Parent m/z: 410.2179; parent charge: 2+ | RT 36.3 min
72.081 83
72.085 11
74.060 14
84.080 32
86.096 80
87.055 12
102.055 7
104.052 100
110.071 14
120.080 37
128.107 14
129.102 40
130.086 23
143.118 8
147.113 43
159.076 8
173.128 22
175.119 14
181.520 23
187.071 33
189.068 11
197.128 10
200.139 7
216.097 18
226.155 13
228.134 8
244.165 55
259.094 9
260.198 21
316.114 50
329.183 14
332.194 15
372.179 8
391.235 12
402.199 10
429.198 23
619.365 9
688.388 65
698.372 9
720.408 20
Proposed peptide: MGEELLK
Reliability: very high, 98%
Mods: none | Mass error: +0.6 ppm | Backbone bonds with an ion: 4 of 6 | Source protein: Eukaryotic translation initiation factor 3 subunit B (TGME49_222860, A0A125YS99) | Taxon: Toxoplasma gondii | Precursor neutral mass: 818.421 Da
Fragment ions:
* 84.080 = K-NH3 immonium
* 86.096 = L/I immonium
* 102.055 = E immonium
* 104.052 = M immonium
* 129.102 = y1-H2O
* 130.086 = y1-NH3
* 147.113 = y1
* 189.068 = b2
* 260.198 = y2
* 316.114 = internal-GEE
* 372.179 = internal-EEL
* 429.198 = internal-GEEL
* 688.388 = y6

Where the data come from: In terms of species, the sample is from Toxoplasma gondii ME49. Conditions of this sample: strain: ME49; extract: in-gel tryptic digest. Cleavage enzyme: trypsin. Acquisition was done on Orbitrap Eclipse.